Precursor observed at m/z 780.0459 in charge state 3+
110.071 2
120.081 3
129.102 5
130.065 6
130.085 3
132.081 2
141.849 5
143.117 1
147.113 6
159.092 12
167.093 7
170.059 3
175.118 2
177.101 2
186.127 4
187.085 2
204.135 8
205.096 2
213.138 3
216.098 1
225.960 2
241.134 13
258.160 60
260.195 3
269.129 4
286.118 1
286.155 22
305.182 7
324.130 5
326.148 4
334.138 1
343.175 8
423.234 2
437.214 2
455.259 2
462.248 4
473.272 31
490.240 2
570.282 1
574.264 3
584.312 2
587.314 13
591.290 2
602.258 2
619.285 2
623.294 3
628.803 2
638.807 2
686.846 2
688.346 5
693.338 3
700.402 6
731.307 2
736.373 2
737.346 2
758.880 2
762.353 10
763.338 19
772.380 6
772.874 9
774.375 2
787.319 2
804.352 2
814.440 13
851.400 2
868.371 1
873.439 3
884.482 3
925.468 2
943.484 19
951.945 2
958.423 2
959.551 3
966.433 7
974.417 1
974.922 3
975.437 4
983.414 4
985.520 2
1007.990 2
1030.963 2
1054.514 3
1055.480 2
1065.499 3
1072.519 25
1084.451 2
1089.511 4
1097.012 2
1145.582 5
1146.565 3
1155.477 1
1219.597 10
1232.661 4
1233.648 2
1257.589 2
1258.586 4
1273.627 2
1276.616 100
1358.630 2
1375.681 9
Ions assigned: immonium H = 110.071; y1-18 = 129.102; y1-17 = 130.085; y1 = 147.113; immonium W = 159.092; a1 = 167.093; y2 = 260.195; b2 = 324.130; b3 = 437.214; b4 = 623.294; y11-17^2 = 628.803; y12^2 = 686.846; b5 = 736.373; p-17^3 = 774.375; b6 = 851.400; y8 = 884.482; b7 = 966.433; b16-18^2 = 974.417; b16-17^2 = 974.922; b16^2 = 983.414; y9 = 985.520; y17^2 = 1007.990; b17-18^2 = 1030.963; b8 = 1065.499; y18^2 = 1072.519; y10 = 1145.582; y11 = 1273.627
Peptide: H(+57.02)EIWLDDVQC(+57.02)TGHETSILK
Match probability: 0.50
Also possible: (+57.02)-HEIWLDDVQC(+57.02)TGHETSILK [0.40]
Observed mass: 2337.116 Da

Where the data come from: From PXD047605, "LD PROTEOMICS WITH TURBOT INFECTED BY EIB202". Sample from Scophthalmus maximus. The sample: material: liver lipid droplets; time: 48 hours post-injection; treatment: PBS injection (control). Digest: trypsin. Instrument and fragmentation method: Q Exactive HF, HCD.